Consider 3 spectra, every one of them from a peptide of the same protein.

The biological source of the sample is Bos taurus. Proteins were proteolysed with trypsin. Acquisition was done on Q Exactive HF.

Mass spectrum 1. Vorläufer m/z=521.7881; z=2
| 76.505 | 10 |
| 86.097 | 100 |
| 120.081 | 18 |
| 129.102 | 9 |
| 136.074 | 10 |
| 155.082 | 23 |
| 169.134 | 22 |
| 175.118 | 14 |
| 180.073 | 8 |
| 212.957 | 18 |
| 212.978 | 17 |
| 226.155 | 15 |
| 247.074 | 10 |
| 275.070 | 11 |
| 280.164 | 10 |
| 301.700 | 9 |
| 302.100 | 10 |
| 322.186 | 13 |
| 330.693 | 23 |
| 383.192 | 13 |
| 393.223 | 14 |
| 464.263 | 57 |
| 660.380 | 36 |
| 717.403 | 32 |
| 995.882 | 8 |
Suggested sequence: [Gln->pyro-Glu]-QTIGPVAAFR, probability 99%
Assignments: 86.10 is Imm-L/I | 120.08 is Imm-F | 155.08 is GP internal | 175.12 is y1 | 322.19 is y2 | 330.69 is y6(2+) | 383.19 is b4 | 393.22 is y3 | 464.26 is y4 | 660.38 is y6 | 717.40 is y7

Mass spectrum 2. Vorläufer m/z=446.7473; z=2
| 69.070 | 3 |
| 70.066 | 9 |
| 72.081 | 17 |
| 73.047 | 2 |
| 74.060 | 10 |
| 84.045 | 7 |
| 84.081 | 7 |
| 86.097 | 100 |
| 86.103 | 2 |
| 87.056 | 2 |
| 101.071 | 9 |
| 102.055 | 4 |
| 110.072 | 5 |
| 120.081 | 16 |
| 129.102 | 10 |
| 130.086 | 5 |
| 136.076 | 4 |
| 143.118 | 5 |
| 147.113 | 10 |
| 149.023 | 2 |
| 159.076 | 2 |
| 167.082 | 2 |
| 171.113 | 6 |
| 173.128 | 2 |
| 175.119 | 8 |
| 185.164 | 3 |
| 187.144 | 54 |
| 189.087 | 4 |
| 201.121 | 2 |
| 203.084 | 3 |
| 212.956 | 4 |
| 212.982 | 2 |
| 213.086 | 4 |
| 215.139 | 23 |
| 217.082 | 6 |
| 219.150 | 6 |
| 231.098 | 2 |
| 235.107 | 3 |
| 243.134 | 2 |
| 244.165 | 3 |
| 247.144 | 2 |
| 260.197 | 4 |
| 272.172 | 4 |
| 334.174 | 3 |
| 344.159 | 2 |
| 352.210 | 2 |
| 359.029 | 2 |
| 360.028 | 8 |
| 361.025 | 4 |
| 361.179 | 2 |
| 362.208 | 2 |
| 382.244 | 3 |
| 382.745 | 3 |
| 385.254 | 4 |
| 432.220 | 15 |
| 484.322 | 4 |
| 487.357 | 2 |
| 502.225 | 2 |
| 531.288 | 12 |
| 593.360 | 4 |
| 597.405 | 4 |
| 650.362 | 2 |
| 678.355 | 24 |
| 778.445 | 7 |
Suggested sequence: TLFVAGER, probability 98%
Assignments: 72.08 is Imm-V | 74.06 is a1 | 84.05 is Imm-E-H2O | 86.10 is Imm-L/I | 102.06 is Imm-E | 120.08 is Imm-F | 143.12 is VA-CO internal | 171.11 is VA internal | 175.12 is y1 | 187.14 is a2 | 215.14 is b2 | 219.15 is FV-CO internal | 247.14 is FV internal | 344.16 is y3-NH3 | 361.18 is y3 | 362.21 is b3 | 432.22 is y4 | 531.29 is y5 | 678.36 is y6

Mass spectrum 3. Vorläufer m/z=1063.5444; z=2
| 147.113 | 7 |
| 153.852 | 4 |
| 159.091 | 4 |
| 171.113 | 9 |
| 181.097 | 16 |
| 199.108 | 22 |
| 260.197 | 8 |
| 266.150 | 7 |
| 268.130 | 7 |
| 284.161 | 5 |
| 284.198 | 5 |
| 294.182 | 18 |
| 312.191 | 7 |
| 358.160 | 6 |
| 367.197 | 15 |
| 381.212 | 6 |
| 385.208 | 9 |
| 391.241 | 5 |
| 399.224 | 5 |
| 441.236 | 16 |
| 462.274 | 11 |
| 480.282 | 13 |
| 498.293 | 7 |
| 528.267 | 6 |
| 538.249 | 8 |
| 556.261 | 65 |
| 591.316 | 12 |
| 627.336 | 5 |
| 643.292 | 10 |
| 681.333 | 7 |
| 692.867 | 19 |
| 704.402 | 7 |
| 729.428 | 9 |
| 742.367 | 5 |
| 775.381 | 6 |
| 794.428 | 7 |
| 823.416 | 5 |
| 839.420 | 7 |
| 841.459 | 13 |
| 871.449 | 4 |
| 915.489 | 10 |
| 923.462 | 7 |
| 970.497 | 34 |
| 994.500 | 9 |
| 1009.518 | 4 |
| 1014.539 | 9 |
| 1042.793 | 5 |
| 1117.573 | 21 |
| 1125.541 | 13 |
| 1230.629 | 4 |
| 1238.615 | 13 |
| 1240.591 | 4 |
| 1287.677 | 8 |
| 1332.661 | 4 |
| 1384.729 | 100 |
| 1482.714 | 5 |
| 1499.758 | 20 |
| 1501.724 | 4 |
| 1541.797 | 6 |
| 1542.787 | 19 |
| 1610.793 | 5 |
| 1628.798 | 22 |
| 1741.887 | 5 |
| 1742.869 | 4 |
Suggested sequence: VSPTIEDPGIFEHIEAMLK, probability 99%
Assignments: 147.11 is y1 | 171.11 is GI internal | 181.10 is PT-H2O internal | 199.11 is PT internal | 260.20 is y2 | 266.15 is b3-H2O | 284.16 is b3 | 294.18 is PTI-H2O internal | 312.19 is PTI internal | 358.16 is IED internal | 367.20 is b4-H2O | 385.21 is b4 | 391.24 is y3 | 399.22 is SPTI internal | 441.24 is PTIE internal | 462.27 is y4 | 480.28 is b5-H2O | 498.29 is b5 | 556.26 is PTIED internal | 591.32 is y5 | 627.34 is b6 | 681.33 is PGIFEH internal | 692.87 is y12(2+) | 704.40 is y6 | 742.37 is b7 | 839.42 is b8 | 841.46 is y7 | 871.45 is y15(2+) | 970.50 is y8 | 1009.52 is b10 | 1117.57 is y9 | 1287.68 is y11 | 1384.73 is y12 | 1499.76 is y13 | 1610.79 is y14-H2O | 1628.80 is y14 | 1741.89 is y15

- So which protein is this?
  Acyl-CoA synthetase short-chain family member 3, mitochondrial (ACSS3, A7MB45).

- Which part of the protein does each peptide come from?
  TLFVAGER (419-426), QTIGPVAAFR (624-633), VSPTIEDPGIFEHIEAMLK (665-683).

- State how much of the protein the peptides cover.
  37 of 686 residues covered (5%).